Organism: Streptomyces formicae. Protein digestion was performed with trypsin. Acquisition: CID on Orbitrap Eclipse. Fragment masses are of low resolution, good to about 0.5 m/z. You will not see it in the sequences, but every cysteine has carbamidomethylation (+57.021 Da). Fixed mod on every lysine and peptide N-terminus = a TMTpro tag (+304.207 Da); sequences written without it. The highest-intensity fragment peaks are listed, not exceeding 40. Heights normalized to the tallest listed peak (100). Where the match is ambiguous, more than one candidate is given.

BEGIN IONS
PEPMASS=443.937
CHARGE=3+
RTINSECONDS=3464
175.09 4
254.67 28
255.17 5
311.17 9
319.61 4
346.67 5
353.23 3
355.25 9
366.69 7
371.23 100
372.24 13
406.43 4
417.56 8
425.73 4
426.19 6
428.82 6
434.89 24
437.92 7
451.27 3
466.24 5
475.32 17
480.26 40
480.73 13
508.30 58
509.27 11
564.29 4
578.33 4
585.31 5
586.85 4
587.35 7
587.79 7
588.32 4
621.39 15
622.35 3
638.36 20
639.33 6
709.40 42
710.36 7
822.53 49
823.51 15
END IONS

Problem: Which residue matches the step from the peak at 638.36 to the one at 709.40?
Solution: Measured gap 71.04 versus residue mass 71.04: a match to alanine (A).

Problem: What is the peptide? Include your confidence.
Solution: VAYALHPVR
Estimated probability: 99%

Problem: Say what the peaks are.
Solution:
| m/z | ion |
|---|---|
| 371.23 | y3 |
| 508.30 | y4 |
| 822.53 | b5 |
| 709.40 | b4 |
| 480.26 | b6²⁺ |
| 254.67 | y4²⁺ |
| 638.36 | b3 |
| 475.32 | b2 |
| 823.51 | b5 13C |
| 621.39 | y5 |
| 372.24 | y3 13C |
| 509.27 | y4 13C |
| 355.25 | b4²⁺ |
| 311.17 | y5²⁺ |
| 710.36 | b4 13C |
| 639.33 | b3 13C |
| 175.09 | y1 |
| 578.33 | b8²⁺ |
| 622.35 | y5 13C |
| 353.23 | y3-H2O |

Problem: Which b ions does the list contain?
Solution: b2, b3, b4, b5, b6 and b8.

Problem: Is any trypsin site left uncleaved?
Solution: The peptide contains none.